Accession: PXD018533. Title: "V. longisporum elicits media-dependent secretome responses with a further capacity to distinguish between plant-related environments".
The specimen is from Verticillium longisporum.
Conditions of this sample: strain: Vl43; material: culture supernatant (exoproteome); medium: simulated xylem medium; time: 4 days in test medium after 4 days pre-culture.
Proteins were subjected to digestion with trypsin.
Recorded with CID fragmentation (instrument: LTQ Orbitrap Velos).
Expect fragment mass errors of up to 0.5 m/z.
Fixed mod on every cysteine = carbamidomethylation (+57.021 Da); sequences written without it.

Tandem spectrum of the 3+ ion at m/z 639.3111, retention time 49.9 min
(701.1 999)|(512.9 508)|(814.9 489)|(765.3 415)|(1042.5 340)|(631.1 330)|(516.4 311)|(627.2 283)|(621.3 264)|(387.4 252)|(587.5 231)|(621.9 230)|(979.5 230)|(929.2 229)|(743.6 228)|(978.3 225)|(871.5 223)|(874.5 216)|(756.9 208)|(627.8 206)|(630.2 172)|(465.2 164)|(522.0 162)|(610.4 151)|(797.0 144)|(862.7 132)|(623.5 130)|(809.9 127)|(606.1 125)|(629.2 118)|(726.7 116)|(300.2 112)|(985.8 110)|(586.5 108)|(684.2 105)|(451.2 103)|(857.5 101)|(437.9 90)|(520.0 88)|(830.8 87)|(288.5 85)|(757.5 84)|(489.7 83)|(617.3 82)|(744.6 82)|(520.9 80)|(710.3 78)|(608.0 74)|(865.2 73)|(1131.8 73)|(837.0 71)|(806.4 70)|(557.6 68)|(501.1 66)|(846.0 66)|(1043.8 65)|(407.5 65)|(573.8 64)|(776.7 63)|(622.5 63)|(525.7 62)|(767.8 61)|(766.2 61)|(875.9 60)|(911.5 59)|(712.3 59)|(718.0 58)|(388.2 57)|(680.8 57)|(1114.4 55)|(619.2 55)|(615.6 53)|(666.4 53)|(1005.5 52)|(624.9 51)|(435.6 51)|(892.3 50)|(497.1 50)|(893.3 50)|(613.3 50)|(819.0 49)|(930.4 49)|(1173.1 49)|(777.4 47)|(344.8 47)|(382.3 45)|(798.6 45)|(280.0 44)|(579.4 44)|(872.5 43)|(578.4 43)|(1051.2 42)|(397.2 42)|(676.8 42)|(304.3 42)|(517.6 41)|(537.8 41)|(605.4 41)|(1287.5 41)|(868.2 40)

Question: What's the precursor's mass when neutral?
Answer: That works out to 1914.911 Da: (m/z − 1.00728) × 3.

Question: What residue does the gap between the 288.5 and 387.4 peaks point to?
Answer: Gap 98.9: valine (V), residue mass 99.1.

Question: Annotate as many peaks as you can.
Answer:
288.5 y2
387.4 y3
388.2 y3 13C
437.9 y7++
465.2 b11++
512.9 b12-H2O++
516.4 y4
517.6 y4 13C
522.0 b12++
587.5 b13++
623.5 b7-H2O
701.1 b15++
743.6 y6
744.6 y6 13C
765.3 b16++
814.9 b17++
846.0 y16++
857.5 y7-NH3
862.7 b18-H2O++
871.5 b18++
874.5 y7 or y17++
1042.5 b12
1287.5 b14

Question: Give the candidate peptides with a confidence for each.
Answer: APGADDNGSGSLMNLEVLR
Probability: 0.99

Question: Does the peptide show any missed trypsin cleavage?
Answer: Count: 0.

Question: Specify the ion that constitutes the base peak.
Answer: mz=701.1; ion=b15++; description=the first 15 residues (APGADDNGSGSLMNL), charge 2+